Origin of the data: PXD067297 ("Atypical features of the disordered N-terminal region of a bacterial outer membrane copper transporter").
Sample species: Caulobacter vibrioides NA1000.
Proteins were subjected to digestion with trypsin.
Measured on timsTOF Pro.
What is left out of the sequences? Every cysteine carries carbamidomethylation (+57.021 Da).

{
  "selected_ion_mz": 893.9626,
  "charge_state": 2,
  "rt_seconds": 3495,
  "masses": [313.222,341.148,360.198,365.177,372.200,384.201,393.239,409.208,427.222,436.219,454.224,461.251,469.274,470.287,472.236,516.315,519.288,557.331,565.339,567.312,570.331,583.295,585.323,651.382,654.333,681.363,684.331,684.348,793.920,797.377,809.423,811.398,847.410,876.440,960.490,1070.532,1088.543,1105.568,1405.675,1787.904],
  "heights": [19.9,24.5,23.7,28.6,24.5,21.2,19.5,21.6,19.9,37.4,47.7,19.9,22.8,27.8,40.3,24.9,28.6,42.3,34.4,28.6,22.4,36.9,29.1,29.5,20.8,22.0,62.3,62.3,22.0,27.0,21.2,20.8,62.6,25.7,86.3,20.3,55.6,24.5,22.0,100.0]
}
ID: EAASLLNQLYTAFM(ox)AK
Confidence: 90%
PTMs: oxidation on M14
Formula: C80H127N19O25S
Monoisotopic mass: 1785.8971 Da
Mass error: +7.6 ppm
Matched intensity: 49%
Bonds covered: 8 of 15
Protein match: Succinate--CoA ligase [ADP-forming] subunit beta (sucC, B8GYZ1)
Position in protein: 186-201
Order not shown by the fragments: E1-A2, A3-L5, A12-K16
Fragment matches:
341.15: b4-H2O+
454.22: b5-H2O+
469.27: internal LLNQ
472.24: b5+
557.33: a6+
567.31: b6-H2O+
583.30: y5+
585.32: b6+
681.36: b7-H2O+
684.33: y6+
793.92: y14++
809.42: b8-H2O+
847.41: y7+
960.49: y8+
1070.53: y9-H2O+
1088.54: y9+
1405.68: b13-NH3+